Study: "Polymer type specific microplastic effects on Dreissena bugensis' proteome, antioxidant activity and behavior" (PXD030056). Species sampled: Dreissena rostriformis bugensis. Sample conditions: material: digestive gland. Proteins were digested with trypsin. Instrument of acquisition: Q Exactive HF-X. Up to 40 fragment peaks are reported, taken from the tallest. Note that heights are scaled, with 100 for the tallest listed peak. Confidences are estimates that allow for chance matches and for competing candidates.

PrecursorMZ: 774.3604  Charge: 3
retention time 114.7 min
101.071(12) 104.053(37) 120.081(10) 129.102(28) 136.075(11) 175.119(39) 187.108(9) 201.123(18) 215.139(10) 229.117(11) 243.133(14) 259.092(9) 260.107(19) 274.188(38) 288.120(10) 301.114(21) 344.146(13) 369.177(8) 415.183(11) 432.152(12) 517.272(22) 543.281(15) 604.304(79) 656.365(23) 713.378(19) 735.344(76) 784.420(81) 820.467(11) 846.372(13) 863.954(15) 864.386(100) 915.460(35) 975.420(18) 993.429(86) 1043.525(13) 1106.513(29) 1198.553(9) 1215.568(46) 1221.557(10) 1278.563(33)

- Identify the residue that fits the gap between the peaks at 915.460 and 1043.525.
  Between the peaks lies a gap of 128.065, matching glutamine (Q), for which the residue mass is 128.059.

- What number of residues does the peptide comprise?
  The peptide has 21 residues.

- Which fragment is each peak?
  {"y1 +R": 175.119, "y2 +V": 274.188, "y4 +NE": 517.272, "y5 +S": 604.304, "y6 +M": 735.344, "y7 +E": 864.386, "y8 +E": 993.429, "y9 +L": 1106.513, "y11 +GD": 1278.563, "b5": 543.281, "b6 +I": 656.365, "b7 +G": 713.378, "b8 +A": 784.420, "b9 +M": 915.460, "b10 +Q": 1043.525, "b12 +GD": 1215.568, "y7-H2O": 846.372, "y8-H2O": 975.420, "int(DI-CO)": 201.123, "int(LE-CO)": 215.139, "int(DI)": 229.117, "int(LE)": 243.133, "int(EE)": 259.092, "int(MQ)": 260.107, "int(QGD)": 301.114, "int(LEGD)": 415.183, "int(MQGD)": 432.152, "immonium Q": 101.071, "immonium M": 104.053}

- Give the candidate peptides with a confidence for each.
  KLEGDIGAMQGDLEEMSNEVR
Probability: 99%